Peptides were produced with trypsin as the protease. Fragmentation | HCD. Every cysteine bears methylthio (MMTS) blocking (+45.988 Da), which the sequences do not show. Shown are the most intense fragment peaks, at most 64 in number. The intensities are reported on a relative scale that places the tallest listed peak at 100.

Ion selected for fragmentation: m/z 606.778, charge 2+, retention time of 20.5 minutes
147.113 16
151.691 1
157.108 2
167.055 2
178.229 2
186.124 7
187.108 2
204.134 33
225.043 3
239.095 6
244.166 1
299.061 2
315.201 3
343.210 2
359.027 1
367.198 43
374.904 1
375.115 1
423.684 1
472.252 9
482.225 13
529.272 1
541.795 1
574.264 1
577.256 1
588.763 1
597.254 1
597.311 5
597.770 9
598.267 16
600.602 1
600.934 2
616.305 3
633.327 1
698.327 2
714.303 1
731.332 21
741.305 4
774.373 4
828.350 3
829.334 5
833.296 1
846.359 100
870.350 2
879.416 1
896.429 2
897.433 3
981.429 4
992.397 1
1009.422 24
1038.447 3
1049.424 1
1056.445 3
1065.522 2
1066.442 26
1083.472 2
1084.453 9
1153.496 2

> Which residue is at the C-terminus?
Lysine, i.e. K.

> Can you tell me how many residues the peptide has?
Peptide length = 11 residues.

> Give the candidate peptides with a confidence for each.
RSVEGSDDYGK [99%]

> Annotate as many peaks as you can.
147.11: y1
186.12: y2-H2O
187.11: y2-NH3
204.13: y2
343.21: b3
367.20: y3
375.12: internal-GSDD
423.68: b8 2+
472.25: b4
482.23: y4
529.27: b5
597.25: y5
597.77: p-H2O 2+
598.27: p-NH3 2+
616.31: b6
714.30: b7-NH3
731.33: b7
741.31: y7
828.35: b8-H2O
829.33: b8-NH3
846.36: b8
870.35: y8
981.43: a9
992.40: b9-NH3
1009.42: b9
1038.45: y10-H2O
1049.42: b10-NH3
1056.45: y10
1066.44: b10

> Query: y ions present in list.
y1, y2, y3, y4, y5, y7, y8 and y10.